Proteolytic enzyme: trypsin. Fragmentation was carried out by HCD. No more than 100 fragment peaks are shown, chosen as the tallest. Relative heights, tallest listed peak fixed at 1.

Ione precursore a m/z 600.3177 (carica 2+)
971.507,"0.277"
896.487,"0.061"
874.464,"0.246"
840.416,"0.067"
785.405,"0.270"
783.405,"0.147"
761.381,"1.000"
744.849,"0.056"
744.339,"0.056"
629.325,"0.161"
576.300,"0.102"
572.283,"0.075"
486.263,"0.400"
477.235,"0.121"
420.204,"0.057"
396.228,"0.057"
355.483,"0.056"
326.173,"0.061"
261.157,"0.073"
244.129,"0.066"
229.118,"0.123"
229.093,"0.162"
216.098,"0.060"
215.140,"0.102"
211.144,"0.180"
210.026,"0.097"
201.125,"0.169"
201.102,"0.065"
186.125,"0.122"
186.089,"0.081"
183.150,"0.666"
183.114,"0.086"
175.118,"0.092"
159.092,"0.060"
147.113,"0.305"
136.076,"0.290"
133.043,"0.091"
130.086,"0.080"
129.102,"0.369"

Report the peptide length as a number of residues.
A total of 11 residues.

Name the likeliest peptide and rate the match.
LDPIGQVNTDK
Estimated probability: 99%

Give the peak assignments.
y1-H2O+ (129.102); y1-NH3+ (130.086); y1+ (147.113); int. PI-CO (183.150); int. GQ (186.089); a2+ (201.125); int. PI (211.144); int. NT (216.098); b2+ (229.118); y2-H2O+ (244.129); b3+ (326.173); int. PIGQ (396.228); y4+ (477.235); y9++ (486.263); y5+ (576.300); y7+ (761.381); y8+ (874.464)

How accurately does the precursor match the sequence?
m/z (calc) = 600.3170; error = +1.2 ppm.

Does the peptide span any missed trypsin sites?
No, none.